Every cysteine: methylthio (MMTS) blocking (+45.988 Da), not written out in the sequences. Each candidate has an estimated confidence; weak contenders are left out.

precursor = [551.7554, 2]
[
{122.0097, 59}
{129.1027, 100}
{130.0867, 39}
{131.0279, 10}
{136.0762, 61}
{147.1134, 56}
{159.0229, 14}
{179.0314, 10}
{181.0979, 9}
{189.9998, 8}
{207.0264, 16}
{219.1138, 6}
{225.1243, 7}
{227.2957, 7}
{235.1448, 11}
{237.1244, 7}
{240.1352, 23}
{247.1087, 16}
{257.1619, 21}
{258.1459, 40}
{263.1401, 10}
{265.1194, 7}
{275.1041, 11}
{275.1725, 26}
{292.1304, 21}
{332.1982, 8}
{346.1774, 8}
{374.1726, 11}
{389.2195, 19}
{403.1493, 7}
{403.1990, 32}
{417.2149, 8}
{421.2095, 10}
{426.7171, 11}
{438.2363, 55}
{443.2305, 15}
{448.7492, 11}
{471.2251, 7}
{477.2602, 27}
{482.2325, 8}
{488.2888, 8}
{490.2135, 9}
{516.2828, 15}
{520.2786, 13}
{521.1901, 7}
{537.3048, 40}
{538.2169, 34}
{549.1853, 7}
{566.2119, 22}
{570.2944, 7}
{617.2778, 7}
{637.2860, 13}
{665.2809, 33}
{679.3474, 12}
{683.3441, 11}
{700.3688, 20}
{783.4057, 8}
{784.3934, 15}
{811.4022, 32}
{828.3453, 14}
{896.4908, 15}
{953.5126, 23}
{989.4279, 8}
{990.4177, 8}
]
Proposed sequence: CGLT[Dehydrated]YVYQK
Confidence in the match: 90%
Chemical formula: C50H75N11O13S2
Calculated mass: 1101.4987 Da
Share of listed intensity explained: 71%
Bond coverage: 8 of 8
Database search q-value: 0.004
Observed mass: 1101.496 Da
Order not fixed by the main ion series: none
Fragment ions: 122.01 is a1, 129.10 is y1-H2O, 130.09 is y1-NH3, 136.08 is Imm-Y, 147.11 is y1, 179.03 is a2, 207.03 is b2, 219.11 is T[Dehydrated]Y-CO internal, 235.14 is YV-CO internal, 247.11 is T[Dehydrated]Y internal, 257.16 is y2-H2O, 258.15 is y2-NH3, 263.14 is YV internal, 275.17 is y2, 292.13 is YQ internal, 346.18 is T[Dehydrated]YV internal, 403.15 is b4, 417.21 is GLT[Dehydrated]Y internal, 421.21 is y3-NH3, 438.24 is y3, 448.75 is y7²⁺, 477.26 is y8²⁺, 520.28 is y4-NH3, 537.30 is y4, 538.22 is a5, 566.21 is b5, 637.29 is a6, 665.28 is b6, 683.34 is y5-NH3, 700.37 is y5, 783.41 is y6, 828.35 is b7, 896.49 is y7, 953.51 is y8

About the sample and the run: In terms of species, the sample is from Arabidopsis thaliana. The study tests whether the nine ATG8 isoforms of Arabidopsis thaliana have specialised functions, using a nonuple atg8 mutant complemented with single isoforms. Proximity labelling proteomics (TurboID fused to ATG8A or ATG8H, with TurboID alone as control) in seedlings under nitrogen starvation or control medium identifies isoform-specific interactors. Conditions of this sample: strain: Col-0; material: seedlings, 7-day-old; extract: streptavidin pull-down of biotinylated proteins, on-bead trypsin digest. Enzymatic digestion was performed using trypsin. The instrument in this experiment was Orbitrap Exploris 480; ions were fragmented by HCD.